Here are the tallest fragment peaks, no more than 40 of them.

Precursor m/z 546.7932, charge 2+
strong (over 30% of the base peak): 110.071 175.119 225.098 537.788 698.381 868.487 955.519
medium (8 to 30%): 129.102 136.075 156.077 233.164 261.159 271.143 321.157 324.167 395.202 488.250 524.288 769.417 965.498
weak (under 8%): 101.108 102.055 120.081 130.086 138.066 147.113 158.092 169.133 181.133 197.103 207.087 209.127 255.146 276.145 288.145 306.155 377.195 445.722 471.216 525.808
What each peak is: y1 +R 175.12, y4 +PSE 488.25, y6 +PI 698.38, y7 +A 769.42, y8 +V 868.49, y9 +S 955.52, b2 +HS 225.10, b3 +V 324.17, b4 +A 395.20, y1-NH3 158.09, y4-NH3 471.22, b2-H2O 207.09, b3-H2O 306.16, b4-H2O 377.20, a2 197.10, precursor-H2O(2+) 537.79, immonium E 102.06, immonium H 110.07
ID: HSVAPIPSER
Posterior probability: 99%
Not ruled out: none
Monoisotopic mass: 1091.5724 Da
Cleavages seen: 6 of 9
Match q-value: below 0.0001
Precursor neutral mass: 1091.572 Da
Order not fixed by the main ion series: P5-I6, P7-E9

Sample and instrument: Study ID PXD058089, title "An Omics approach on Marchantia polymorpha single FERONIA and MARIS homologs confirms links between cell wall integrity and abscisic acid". organism=Marchantia polymorpha. Conditions of this sample: run type: fraction series; material: thallus with rhizoids; pooled conditions: Tak-1, Tak-2, Mpfer-1, Mpmri-1; extract: strong cation exchange fractionation; fraction: SCX fraction 8. Proteins were proteolysed with trypsin. Fragment spectra were generated by HCD and measured on Q Exactive Plus.